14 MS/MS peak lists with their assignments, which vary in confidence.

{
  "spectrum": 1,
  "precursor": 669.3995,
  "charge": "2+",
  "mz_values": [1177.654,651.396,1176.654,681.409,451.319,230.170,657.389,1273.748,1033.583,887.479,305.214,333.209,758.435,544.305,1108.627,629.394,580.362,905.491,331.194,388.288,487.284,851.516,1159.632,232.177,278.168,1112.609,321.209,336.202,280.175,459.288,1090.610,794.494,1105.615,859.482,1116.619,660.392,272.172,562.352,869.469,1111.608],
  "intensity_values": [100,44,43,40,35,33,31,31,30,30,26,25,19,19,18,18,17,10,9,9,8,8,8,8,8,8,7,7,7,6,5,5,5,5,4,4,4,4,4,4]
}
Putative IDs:
* [TMTpro]-E[Dehydrated]AGITEK[TMTpro], 90%
Calculated monoisotopic mass: 1336.7848 Da
Taxon: Mus musculus
Order not shown by the fragments: E1-A2
Ion assignments:
| m/z | ion |
|---|---|
| 451.319 | y1 |
| 580.362 | y2 |
| 681.409 | y3 |
| 794.494 | y4 |
| 851.516 | y5 |
| 487.284 | b2 |
| 544.305 | b3 |
| 657.389 | b4 |
| 758.435 | b5 |
| 887.479 | b6 |
| 562.352 | y2-18 |
| 869.469 | b6-18 |
| 459.288 | a2 |
| 629.394 | a4 |
| 859.482 | a6 |
| 660.392 | p-18^2 |
| 305.214 | cleaved tag |

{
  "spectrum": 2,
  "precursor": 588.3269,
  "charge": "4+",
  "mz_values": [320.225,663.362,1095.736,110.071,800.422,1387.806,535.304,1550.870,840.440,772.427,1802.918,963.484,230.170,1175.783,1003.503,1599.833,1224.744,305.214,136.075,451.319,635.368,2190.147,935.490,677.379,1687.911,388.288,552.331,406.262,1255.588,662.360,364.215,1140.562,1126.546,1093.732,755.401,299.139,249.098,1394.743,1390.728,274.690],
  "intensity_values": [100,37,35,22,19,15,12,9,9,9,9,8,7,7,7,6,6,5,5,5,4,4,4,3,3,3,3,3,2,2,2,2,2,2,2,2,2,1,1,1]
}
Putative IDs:
* [TMTpro]-TQ[Deamidated]QHYYEK[TMTpro]DPK[TMTpro], 95%
Calculated monoisotopic mass: 2349.2786 Da
Order not shown by the fragments: K8-D9
Ion assignments:
| m/z | ion |
|---|---|
| 451.319 | y1 |
| 274.690 | y2^2 |
| 1224.744 | y5 |
| 1387.806 | y6 |
| 1550.870 | y7 |
| 406.262 | b1 |
| 535.304 | b2 |
| 663.362 | b3 |
| 800.422 | b4 |
| 963.484 | b5 |
| 1126.546 | b6 |
| 1255.588 | b7 |
| 1802.918 | b9 |
| 635.368 | a3 |
| 772.427 | a4 |
| 935.490 | a5 |
| 677.379 | int(EK[TMTpro]D) |
| 840.440 | int(YEK[TMTpro]D) |
| 110.071 | H immonium |
| 136.075 | Y immonium |
| 305.214 | cleaved tag |

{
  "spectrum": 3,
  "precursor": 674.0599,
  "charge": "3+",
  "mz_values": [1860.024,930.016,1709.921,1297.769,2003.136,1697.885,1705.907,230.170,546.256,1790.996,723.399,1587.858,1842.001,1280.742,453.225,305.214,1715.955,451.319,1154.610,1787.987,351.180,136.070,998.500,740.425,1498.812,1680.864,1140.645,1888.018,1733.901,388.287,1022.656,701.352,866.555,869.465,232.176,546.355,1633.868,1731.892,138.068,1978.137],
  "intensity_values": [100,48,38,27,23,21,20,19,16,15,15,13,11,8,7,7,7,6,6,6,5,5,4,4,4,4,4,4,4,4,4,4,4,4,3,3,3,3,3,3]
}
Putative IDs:
* [TMTpro]-K[TMTpro]EREEW[Dioxidation]AK[TMTpro], 40%
Ion assignments:
| m/z | ion |
|---|---|
| 451.319 | y1 |
| 740.425 | y3 |
| 869.465 | y4 |
| 998.500 | y5 |
| 1154.610 | y6 |
| 866.555 | b2 |
| 1022.656 | b3 |
| 1280.742 | b5 |
| 1498.812 | b6 |
| 723.399 | y3-17 |
| 305.214 | cleaved tag |

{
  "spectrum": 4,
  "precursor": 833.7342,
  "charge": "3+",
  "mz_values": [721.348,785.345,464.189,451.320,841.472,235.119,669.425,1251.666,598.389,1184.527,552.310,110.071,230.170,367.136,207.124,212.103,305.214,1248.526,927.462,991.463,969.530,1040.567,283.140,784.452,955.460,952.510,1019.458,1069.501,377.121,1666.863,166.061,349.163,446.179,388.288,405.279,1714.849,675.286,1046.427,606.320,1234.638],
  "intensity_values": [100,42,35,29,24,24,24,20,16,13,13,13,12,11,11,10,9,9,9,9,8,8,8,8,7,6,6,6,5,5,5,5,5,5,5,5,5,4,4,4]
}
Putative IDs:
* [TMTpro]-M[Oxidation]W[Dioxidation]DPHNDPNAQGDAFK[TMTpro], 90%
Calculated monoisotopic mass: 2498.1782 Da
Taxon: Mus musculus
Order not shown by the fragments: M1-D3, P4-H5, N6-D7, P8-N9
Ion assignments:
| m/z | ion |
|---|---|
| 451.320 | y1 |
| 598.389 | y2 |
| 669.425 | y3 |
| 784.452 | y4 |
| 841.472 | y5 |
| 969.530 | y6 |
| 1040.567 | y7 |
| 1251.666 | y9 |
| 1714.849 | y13 |
| 785.345 | b3 |
| 1019.458 | b5 |
| 1248.526 | b7 |
| 952.510 | y6-17 |
| 1234.638 | y9-17 |
| 606.320 | b2-64 |
| 721.348 | b3-64 |
| 955.460 | b5-64 |
| 1069.501 | b6-64 |
| 1184.527 | b7-64 |
| 991.463 | a5 |
| 207.124 | int(PH-28) |
| 212.103 | int(PN) |
| 235.119 | int(PH) |
| 283.140 | int(PNA) |
| 349.163 | int(PHN) |
| 367.136 | int(HND) |
| 464.189 | int(DPHN) |
| 675.286 | int(PHNDPN) |
| 110.071 | H immonium |
| 305.214 | cleaved tag |

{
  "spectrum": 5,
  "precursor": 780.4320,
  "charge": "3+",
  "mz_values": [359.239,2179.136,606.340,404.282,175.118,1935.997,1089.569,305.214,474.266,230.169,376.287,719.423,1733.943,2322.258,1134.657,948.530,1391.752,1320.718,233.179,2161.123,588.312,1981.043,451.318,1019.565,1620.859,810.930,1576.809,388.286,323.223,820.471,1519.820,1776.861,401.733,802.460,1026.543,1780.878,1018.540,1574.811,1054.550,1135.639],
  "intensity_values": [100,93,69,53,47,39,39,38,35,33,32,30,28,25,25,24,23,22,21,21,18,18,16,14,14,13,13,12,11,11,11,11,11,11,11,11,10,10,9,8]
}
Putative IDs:
* [TMTpro]-VSDLTQAANK[TMTpro]N[Deamidated]NDALR, 65%
* [TMTpro]-VSDLTQAAN[Deamidated]K[TMTpro]NNDALR, 25%
* [TMTpro]-VSDLTQAANK[TMTpro]NN[Deamidated]DALR, 5%
Taxon: Mus musculus
Ion assignments (first sequence):
| m/z | ion |
|---|---|
| 175.118 | y1 |
| 359.239 | y3 |
| 474.266 | y4 |
| 588.312 | y5 |
| 1135.639 | y7 |
| 1320.718 | y9 |
| 1391.752 | y10 |
| 1519.820 | y11 |
| 1620.859 | y12 |
| 810.930 | y12^2 |
| 1733.943 | y13 |
| 1935.997 | y15 |
| 404.282 | b1 |
| 606.340 | b3 |
| 719.423 | b4 |
| 820.471 | b5 |
| 948.530 | b6 |
| 1019.565 | b7 |
| 1981.043 | b13 |
| 1026.543 | b14^2 |
| 802.460 | b5-18 |
| 376.287 | a1 |
| 305.214 | cleaved tag |

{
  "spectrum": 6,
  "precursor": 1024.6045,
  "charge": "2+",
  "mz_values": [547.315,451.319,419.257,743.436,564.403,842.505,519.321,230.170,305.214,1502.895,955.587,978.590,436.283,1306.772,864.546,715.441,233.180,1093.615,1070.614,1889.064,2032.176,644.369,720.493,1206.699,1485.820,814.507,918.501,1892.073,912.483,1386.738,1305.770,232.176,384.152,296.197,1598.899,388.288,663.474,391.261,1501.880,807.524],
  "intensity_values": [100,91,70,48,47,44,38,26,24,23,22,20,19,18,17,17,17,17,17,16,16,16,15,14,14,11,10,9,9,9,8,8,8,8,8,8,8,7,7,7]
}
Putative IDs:
* [TMTpro]-NQPVVIDNGSGVIK[TMTpro], 99%
Calculated monoisotopic mass: 2047.1923 Da
Peptide ends: one end was not made by the enzyme
Order not shown by the fragments: none
Ion assignments:
| m/z | ion |
|---|---|
| 451.319 | y1 |
| 564.403 | y2 |
| 663.474 | y3 |
| 720.493 | y4 |
| 807.524 | y5 |
| 864.546 | y6 |
| 978.590 | y7 |
| 1093.615 | y8 |
| 1206.699 | y9 |
| 1305.770 | y10 |
| 1501.880 | y12 |
| 419.257 | b1 |
| 547.315 | b2 |
| 644.369 | b3 |
| 743.436 | b4 |
| 842.505 | b5 |
| 955.587 | b6 |
| 1070.614 | b7 |
| 391.261 | a1 |
| 519.321 | a2 |
| 715.441 | a4 |
| 814.507 | a5 |
| 296.197 | int(PVV) |
| 305.214 | cleaved tag |

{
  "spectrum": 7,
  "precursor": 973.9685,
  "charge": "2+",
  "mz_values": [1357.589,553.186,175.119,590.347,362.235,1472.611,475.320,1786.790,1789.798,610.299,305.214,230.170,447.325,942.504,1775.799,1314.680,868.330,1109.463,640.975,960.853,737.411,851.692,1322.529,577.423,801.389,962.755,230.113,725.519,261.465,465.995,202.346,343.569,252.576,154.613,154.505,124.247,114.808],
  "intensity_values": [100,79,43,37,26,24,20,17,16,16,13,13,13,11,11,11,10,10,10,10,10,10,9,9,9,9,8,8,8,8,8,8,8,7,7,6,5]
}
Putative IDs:
* [+304.2071]-GIN[+0.9840]FTQLSIDNC[+45.9877]DR, 90%
Taxon: Mus musculus
Ion assignments:
| m/z | ion |
|---|---|
| 175.119 | y1 |
| 553.186 | y4 |
| 868.330 | y7 |
| 1109.463 | y9 |
| 1357.589 | y11 |
| 1472.611 | y12 |
| 362.235 | b1 |
| 475.320 | b2 |
| 590.347 | b3 |
| 737.411 | b4 |
| 447.325 | a2 |
| 230.113 | int(TQ) |
| 305.214 | cleaved tag |

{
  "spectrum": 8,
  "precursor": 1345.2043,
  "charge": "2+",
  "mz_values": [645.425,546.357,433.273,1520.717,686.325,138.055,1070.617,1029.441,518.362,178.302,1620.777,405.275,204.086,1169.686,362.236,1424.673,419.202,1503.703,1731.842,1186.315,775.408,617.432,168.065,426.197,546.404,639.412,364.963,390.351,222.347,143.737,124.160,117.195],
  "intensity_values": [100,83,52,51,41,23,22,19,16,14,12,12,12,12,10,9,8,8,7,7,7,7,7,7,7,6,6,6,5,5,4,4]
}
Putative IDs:
* [TMTpro]-GAIVPAQEVPPPTVPMDYSW[Trp->Kynurenin]AR, 40%
Ion assignments:
| m/z | ion |
|---|---|
| 686.325 | y5 |
| 1029.441 | y8 |
| 1520.717 | y13 |
| 362.236 | b1 |
| 433.273 | b2 |
| 546.357 | b3 |
| 645.425 | b4 |
| 1070.617 | b8 |
| 1169.686 | b9 |
| 419.202 | y3-17 |
| 1503.703 | y13-17 |
| 405.275 | a2 |
| 518.362 | a3 |
| 617.432 | a4 |
| 426.197 | int(PAQE) |

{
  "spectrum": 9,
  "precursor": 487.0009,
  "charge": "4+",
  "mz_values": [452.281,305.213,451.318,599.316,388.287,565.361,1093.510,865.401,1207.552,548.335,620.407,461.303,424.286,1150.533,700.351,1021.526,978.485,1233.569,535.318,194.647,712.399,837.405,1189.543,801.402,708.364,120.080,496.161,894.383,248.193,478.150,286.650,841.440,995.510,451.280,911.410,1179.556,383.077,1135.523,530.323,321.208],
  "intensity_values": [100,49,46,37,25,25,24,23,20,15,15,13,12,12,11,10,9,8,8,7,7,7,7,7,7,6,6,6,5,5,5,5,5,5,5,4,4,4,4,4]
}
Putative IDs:
* [TMTpro]-FM[Oxidation]IELDGTENK[TMTpro] + an aluminium ion in place of three protons (+23.958 Da) (site open), 90%
Taxon: Mus musculus
Ion assignments:
| m/z | ion |
|---|---|
| 451.318 | y1 |
| 565.361 | y2 |
| 452.281 | b1 |
| 599.316 | b2 |
| 712.399 | b3 |
| 865.401 | b4 |
| 978.485 | b5 |
| 1093.510 | b6 |
| 1150.533 | b7 |
| 548.335 | y2-17 |
| 535.318 | b2-64 |
| 801.402 | b4-64 |
| 424.286 | a1 |
| 837.405 | a4 |
| 120.080 | F immonium |
| 305.213 | cleaved tag |

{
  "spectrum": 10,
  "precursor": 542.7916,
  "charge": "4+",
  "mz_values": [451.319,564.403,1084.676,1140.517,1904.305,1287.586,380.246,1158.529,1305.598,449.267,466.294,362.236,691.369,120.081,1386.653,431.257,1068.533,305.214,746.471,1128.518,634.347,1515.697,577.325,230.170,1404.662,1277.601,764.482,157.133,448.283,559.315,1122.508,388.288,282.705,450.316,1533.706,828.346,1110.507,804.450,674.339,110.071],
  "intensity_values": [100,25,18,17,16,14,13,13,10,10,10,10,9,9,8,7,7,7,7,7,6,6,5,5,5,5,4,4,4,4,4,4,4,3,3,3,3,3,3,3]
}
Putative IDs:
* [TMTpro]-GSQGGLSQDFVEALK[TMTpro] and an aluminium ion in place of three protons (+23.958 Da), position not fixed by the fragments, 90%
Taxon: Mus musculus
Ion assignments:
| m/z | ion |
|---|---|
| 451.319 | y1 |
| 564.403 | y2 |
| 282.705 | y2^2 |
| 764.482 | y4 |
| 362.236 | b1 |
| 449.267 | b2 |
| 577.325 | b3 |
| 634.347 | b4 |
| 691.369 | b5 |
| 804.450 | b6 |
| 1158.529 | b9 |
| 1305.598 | b10 |
| 1404.662 | b11 |
| 1533.706 | b12 |
| 746.471 | y4-18 |
| 431.257 | b2-18 |
| 559.315 | b3-18 |
| 674.339 | b5-17 |
| 1140.517 | b9-18 |
| 1287.586 | b10-18 |
| 1386.653 | b11-18 |
| 1515.697 | b12-18 |
| 1277.601 | a10 |
| 120.081 | F immonium |
| 305.214 | cleaved tag |

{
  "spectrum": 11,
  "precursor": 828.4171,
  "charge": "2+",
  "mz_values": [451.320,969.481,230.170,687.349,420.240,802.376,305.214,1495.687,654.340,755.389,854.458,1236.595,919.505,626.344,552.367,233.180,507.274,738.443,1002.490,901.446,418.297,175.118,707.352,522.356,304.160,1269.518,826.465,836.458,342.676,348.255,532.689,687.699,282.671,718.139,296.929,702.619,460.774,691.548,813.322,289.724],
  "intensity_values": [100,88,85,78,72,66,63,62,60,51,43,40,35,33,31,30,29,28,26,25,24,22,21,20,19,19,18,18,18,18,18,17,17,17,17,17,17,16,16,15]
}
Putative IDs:
* [+304.2071]-N[+0.9840]SFTVDC[+45.9877]SK[+304.2071], 90%
Taxon: Mus musculus
Ion assignments:
| m/z | ion |
|---|---|
| 451.320 | y1 |
| 687.349 | y3 |
| 802.376 | y4 |
| 901.446 | y5 |
| 1002.490 | y6 |
| 1236.595 | y8 |
| 420.240 | b1 |
| 507.274 | b2 |
| 654.340 | b3 |
| 755.389 | b4 |
| 854.458 | b5 |
| 969.481 | b6 |
| 626.344 | a3 |
| 826.465 | a5 |
| 305.214 | cleaved tag |

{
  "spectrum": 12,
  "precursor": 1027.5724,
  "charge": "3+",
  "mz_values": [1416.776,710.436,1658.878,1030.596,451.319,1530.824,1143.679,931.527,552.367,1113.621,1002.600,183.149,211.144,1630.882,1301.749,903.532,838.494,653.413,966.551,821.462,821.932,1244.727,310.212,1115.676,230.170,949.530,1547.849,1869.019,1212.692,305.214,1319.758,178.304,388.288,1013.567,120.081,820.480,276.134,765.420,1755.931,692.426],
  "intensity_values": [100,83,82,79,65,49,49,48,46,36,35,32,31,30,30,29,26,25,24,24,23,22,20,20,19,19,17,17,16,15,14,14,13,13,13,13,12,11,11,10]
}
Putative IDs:
* [TMTpro]-RNENLVITGN[Deamidated]NQPIVFQQGTTK[TMTpro], 65%
* [TMTpro]-RNENLVITGNN[Deamidated]QPIVFQQGTTK[TMTpro], 20%
* [TMTpro]-RNENLVITGNNQ[Deamidated]PIVFQQGTTK[TMTpro], 15%
Taxon: Mus musculus
Ion assignments (first sequence):
| m/z | ion |
|---|---|
| 451.319 | y1 |
| 552.367 | y2 |
| 653.413 | y3 |
| 710.436 | y4 |
| 838.494 | y5 |
| 966.551 | y6 |
| 1113.621 | y7 |
| 1212.692 | y8 |
| 931.527 | b5 |
| 1030.596 | b6 |
| 1143.679 | b7 |
| 1244.727 | b8 |
| 1301.749 | b9 |
| 1416.776 | b10 |
| 1530.824 | b11 |
| 1658.878 | b12 |
| 1755.931 | b13 |
| 1869.019 | b14 |
| 692.426 | y4-18 |
| 820.480 | y5-18 |
| 821.462 | y5-17 |
| 949.530 | y6-17 |
| 1013.567 | b6-17 |
| 903.532 | a5 |
| 1002.600 | a6 |
| 1630.882 | a12 |
| 183.149 | int(PI-28) |
| 211.144 | int(PI) |
| 276.134 | int(FQ) |
| 310.212 | int(PIV) |
| 120.081 | F immonium |
| 305.214 | cleaved tag |

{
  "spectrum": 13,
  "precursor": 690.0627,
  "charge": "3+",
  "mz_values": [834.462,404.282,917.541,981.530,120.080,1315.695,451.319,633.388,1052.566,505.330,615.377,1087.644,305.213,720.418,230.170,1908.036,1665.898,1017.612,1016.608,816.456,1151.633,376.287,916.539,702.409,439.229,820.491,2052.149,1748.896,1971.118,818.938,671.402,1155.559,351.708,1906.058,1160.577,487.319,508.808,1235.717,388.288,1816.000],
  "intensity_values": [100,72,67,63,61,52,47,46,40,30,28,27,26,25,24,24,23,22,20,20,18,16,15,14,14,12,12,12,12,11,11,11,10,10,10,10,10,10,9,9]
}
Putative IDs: unknown

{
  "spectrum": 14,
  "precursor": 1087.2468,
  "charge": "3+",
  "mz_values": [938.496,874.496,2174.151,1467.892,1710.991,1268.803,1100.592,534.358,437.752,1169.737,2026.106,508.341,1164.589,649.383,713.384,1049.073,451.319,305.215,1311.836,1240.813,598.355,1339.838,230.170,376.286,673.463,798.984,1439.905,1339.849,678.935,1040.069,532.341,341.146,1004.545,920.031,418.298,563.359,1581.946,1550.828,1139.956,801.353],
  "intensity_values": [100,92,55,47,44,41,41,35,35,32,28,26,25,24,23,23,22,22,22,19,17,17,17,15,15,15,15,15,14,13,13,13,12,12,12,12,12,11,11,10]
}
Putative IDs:
* [TMTpro]-VLRPQVTAVAQQN[Deamidated]QGEAPEPQDM[Oxidation]K[TMTpro], 45%
* [TMTpro]-VLRPQVTAVAQQ[Deamidated]NQGEAPEPQDM[Oxidation]K[TMTpro], 35%
* [TMTpro]-VLRPQVTAVAQ[Deamidated]QNQGEAPEPQDM[Oxidation]K[TMTpro], 10%
* [TMTpro]-VLRPQVTAVAQQNQ[Deamidated]GEAPEPQDM[Oxidation]K[TMTpro], 5%
Taxon: Mus musculus
Ion assignments (first sequence):
| m/z | ion |
|---|---|
| 451.319 | y1 |
| 598.355 | y2 |
| 713.384 | y3 |
| 938.496 | y5 |
| 1164.589 | y7 |
| 673.463 | b3 |
| 1169.737 | b8 |
| 1268.803 | b9 |
| 1339.838 | b10 |
| 1467.892 | b11 |
| 1710.991 | b13 |
| 920.031 | b14^2 |
| 534.358 | y2-64 |
| 649.383 | y3-64 |
| 874.496 | y5-64 |
| 1100.592 | y7-64 |
| 1004.545 | b16-17^2 |
| 1040.069 | b17-17^2 |
| 376.286 | a1 |
| 1240.813 | a9 |
| 1311.836 | a10 |
| 1439.905 | a11 |
| 341.146 | int(PQD) |
| 305.215 | cleaved tag |

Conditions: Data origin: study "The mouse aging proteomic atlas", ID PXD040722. The origin of the sample is Mus musculus. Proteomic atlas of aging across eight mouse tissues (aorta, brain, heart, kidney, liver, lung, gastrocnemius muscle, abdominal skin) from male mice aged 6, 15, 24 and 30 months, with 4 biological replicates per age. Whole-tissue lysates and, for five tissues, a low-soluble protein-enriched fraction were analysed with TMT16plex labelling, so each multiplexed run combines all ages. Proteins were proteolysed with trypsin. Spectra from Orbitrap Fusion Lumos.